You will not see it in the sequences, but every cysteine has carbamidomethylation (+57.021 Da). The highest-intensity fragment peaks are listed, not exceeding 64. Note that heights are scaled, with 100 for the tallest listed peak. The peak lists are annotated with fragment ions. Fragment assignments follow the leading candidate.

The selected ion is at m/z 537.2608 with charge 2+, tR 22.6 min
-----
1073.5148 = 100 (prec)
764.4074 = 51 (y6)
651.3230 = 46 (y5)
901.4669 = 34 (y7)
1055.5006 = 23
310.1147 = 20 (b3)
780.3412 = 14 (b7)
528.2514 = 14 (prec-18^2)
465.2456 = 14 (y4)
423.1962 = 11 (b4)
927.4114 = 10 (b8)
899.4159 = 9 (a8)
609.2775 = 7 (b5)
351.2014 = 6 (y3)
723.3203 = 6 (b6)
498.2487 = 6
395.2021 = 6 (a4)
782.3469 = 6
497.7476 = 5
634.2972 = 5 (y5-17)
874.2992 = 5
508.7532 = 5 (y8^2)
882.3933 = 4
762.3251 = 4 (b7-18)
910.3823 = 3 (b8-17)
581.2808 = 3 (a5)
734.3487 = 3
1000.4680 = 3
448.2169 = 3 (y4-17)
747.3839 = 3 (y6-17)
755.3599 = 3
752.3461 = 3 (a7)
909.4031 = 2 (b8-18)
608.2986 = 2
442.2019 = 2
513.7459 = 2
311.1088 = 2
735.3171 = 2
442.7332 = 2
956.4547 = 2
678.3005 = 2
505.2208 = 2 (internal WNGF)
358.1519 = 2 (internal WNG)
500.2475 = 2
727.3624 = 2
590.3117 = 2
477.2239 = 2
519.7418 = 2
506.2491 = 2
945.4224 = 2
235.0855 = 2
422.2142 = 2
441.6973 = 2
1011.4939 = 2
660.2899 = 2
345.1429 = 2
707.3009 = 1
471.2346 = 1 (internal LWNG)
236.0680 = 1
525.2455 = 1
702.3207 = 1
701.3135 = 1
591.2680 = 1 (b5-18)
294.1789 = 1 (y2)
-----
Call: GDHLWNGFK
Reliability: secure, 99%
Modified residues: none
Precursor error: -1.8 ppm
Share of listed intensity explained: 79%
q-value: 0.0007

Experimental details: The protease used was trypsin. The data come from timsTOF Pro.